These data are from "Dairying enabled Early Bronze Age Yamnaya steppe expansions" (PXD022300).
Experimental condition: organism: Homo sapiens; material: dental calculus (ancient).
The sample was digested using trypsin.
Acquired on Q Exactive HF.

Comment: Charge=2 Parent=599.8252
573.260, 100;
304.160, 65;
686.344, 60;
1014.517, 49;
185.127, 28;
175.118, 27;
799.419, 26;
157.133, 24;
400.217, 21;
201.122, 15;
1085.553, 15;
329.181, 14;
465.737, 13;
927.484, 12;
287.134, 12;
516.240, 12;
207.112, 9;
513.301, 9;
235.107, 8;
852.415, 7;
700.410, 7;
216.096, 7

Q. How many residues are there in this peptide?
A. 12 residues long.

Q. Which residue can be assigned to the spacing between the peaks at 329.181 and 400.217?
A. The two peaks differ by 71.036; this matches alanine (A), residue mass 71.037.

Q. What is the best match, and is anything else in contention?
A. IASGALLGPDQ[Deamidated]R [99%]

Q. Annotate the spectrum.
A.
  157.133 a2
  175.118 y1
  185.127 b2
  216.096 int. ASG
  287.134 y2-NH3
  304.160 y2
  329.181 b4
  400.217 b5
  513.301 b6
  516.240 y4
  573.260 y5
  686.344 y6
  927.484 y9
  1014.517 y10
  1085.553 y11

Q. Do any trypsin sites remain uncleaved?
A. It has none.